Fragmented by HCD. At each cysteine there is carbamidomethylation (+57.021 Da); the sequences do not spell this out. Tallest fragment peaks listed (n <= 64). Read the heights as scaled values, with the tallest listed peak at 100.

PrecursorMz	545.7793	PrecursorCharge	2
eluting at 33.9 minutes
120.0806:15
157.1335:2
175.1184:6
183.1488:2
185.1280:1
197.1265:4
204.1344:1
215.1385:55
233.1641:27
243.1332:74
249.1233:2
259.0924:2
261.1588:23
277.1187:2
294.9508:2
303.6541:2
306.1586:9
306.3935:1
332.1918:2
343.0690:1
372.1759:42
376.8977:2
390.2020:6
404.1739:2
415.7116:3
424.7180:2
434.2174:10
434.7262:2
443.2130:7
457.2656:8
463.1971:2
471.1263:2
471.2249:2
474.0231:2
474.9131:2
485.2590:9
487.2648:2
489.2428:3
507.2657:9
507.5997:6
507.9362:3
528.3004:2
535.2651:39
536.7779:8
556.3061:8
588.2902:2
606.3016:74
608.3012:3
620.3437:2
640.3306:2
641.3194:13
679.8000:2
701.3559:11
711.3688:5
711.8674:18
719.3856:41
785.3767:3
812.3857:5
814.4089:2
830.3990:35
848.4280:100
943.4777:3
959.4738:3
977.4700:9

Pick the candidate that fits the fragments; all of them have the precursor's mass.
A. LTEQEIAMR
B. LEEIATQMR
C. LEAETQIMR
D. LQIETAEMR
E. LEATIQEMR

Candidate B. The number of matched b and y ions is 5 for A, 14 for B, 8 for C, 4 for D and 8 for E.

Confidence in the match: secure
Labelled peaks:
ion	m/z
internal IA-CO	157.1335
y1	175.1184
internal IA	185.1280
a2	215.1385
b2	243.1332
internal EE	259.0924
y5 2+	303.6541
y2	306.1586
b3	372.1759
y7-H2O 2+	415.7116
y7 2+	424.7180
y3	434.2174
internal EEIA	443.2130
a4	457.2656
b4	485.2590
y8 2+	489.2428
y4	535.2651
prec-H2O 2+	536.7779
y5-H2O	588.2902
y5	606.3016
y6	719.3856
y7	848.4280
y8	977.4700